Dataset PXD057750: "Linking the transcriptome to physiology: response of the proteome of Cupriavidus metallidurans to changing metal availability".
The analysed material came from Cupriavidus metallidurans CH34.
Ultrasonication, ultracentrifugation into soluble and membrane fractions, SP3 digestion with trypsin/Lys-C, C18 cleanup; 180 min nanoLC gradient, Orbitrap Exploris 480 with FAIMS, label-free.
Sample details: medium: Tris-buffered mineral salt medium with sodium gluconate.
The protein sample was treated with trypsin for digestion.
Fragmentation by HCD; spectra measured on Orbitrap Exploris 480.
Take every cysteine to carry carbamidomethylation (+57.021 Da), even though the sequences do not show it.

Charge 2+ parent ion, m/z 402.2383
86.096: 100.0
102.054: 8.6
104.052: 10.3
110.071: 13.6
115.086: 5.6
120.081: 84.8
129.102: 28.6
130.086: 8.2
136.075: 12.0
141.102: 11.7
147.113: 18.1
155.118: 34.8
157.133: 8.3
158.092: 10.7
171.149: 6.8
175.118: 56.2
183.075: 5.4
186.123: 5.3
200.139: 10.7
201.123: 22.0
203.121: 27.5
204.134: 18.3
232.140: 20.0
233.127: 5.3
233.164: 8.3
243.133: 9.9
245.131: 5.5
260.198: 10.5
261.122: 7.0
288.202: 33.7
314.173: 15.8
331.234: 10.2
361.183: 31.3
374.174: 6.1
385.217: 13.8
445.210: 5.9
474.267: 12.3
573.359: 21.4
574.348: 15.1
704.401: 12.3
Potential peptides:
#1 VMLEALK: confident
Modifications: none
Elemental formula: C36H66N8O10S
Calculated monoisotopic mass: 802.4623 Da
Precursor error: -0.3 ppm
Matched intensity: 38%
Taxon: Cupriavidus metallidurans
Neutral mass: 802.462 Da
Residues the ladder does not order: L3-E4
Explained peaks:
86.096: 100.0 "imm(L/I)"
102.054: 8.6 "imm(E)"
104.052: 10.3 "imm(M)"
110.071: 13.6 "n/a"
115.086: 5.6 "n/a"
120.081: 84.8 "n/a"
129.102: 28.6 "y1-H2O"
130.086: 8.2 "y1-NH3"
136.075: 12.0 "n/a"
141.102: 11.7 "n/a"
147.113: 18.1 "y1"
155.118: 34.8 "n/a"
157.133: 8.3 "n/a"
158.092: 10.7 "n/a"
171.149: 6.8 "n/a"
175.118: 56.2 "n/a"
183.075: 5.4 "n/a"
186.123: 5.3 "n/a"
200.139: 10.7 "n/a"
201.123: 22.0 "n/a"
203.121: 27.5 "a2"
204.134: 18.3 "n/a"
232.140: 20.0 "n/a"
233.127: 5.3 "n/a"
233.164: 8.3 "n/a"
243.133: 9.9 "n/a"
245.131: 5.5 "n/a"
260.198: 10.5 "y2"
261.122: 7.0 "n/a"
288.202: 33.7 "n/a"
314.173: 15.8 "internal LEA"
331.234: 10.2 "y3"
361.183: 31.3 "n/a"
374.174: 6.1 "internal MLE"
385.217: 13.8 "n/a"
445.210: 5.9 "internal MLEA"
474.267: 12.3 "n/a"
573.359: 21.4 "y5"
574.348: 15.1 "n/a"
704.401: 12.3 "y6"